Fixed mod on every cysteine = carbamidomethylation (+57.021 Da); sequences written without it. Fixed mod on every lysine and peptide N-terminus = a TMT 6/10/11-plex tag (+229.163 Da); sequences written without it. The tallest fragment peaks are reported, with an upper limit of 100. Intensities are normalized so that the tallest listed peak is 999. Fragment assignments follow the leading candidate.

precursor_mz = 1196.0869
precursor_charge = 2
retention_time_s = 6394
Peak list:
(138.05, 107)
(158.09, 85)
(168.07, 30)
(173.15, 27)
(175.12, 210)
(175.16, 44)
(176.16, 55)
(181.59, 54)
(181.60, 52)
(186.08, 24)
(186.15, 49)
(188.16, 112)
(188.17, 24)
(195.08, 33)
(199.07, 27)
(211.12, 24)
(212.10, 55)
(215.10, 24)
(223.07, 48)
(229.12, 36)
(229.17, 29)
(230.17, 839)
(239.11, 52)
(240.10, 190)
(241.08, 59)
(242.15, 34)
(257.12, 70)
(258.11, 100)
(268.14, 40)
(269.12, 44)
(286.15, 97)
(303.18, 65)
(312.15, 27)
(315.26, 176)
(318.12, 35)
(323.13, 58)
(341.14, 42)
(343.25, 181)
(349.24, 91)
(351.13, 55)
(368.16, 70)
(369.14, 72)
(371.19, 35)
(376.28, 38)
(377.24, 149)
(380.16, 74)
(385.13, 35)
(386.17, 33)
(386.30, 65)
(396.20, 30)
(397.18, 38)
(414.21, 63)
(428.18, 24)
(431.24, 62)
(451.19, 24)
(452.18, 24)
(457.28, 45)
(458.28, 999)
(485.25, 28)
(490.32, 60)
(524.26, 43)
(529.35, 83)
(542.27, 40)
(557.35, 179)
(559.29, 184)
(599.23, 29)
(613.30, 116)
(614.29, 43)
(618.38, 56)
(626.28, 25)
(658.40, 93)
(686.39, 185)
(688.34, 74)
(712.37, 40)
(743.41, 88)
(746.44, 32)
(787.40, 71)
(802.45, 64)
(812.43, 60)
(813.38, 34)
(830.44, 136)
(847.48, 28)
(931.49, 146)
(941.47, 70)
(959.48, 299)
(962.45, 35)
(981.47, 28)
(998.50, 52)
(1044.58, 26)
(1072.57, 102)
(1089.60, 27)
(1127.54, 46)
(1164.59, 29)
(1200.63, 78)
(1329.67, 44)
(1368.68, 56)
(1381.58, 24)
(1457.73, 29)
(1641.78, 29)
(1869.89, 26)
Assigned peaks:
158.09 → y1-NH3
175.12 → y1
215.10 → internal DV
229.12 → internal VE
230.17 → intact tag
240.10 → internal QE-H2O
242.15 → internal LQ
257.12 → internal QQ
258.11 → internal QE
286.15 → y2-NH3
303.18 → y2
315.26 → a1
343.25 → b1
368.16 → internal QEQ-H2O
371.19 → internal ELQ
386.17 → internal QEQ
414.21 → y3-NH3
431.24 → y3
458.28 → b2
529.35 → a3
542.27 → y4-NH3
557.35 → b3
559.29 → y4
658.40 → a4
686.39 → b4
688.34 → y5
743.41 → b5
787.40 → y6
802.45 → a6
812.43 → b6-H2O
830.44 → b6
931.49 → a7
941.47 → b7-H2O
959.48 → b7
998.50 → y8-CH4SO
1044.58 → a8
1072.57 → b8
1127.54 → y9-CH4SO
1200.63 → b9
1329.67 → b10
1368.68 → y11-CH4SO
1457.73 → b11
1641.78 → y14-CH4SO
1869.89 → y16-CH4SO
Plausible peptides: {"LDVEGSELQEQM(+15.99)VEQQQR": "99%"}
PTMs: oxidation on M12
Calculated monoisotopic mass: 2390.1587 Da
Mass error: +0.2 ppm
Explained intensity: 68%
Backbone bonds with an ion: 17 of 17
Neutral mass: 2390.159 Da
Residues whose order the peaks leave open: none

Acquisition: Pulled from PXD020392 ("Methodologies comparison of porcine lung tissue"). The sample was prepared from Sus scrofa domesticus. Sample conditions: material: lung tissue; tmt mix: control and hydrogen sulfide inhalation lung samples; fraction: fraction 4. Proteins were digested with trypsin. For these measurements the instrument was Orbitrap Fusion Lumos and fragmentation was done by HCD.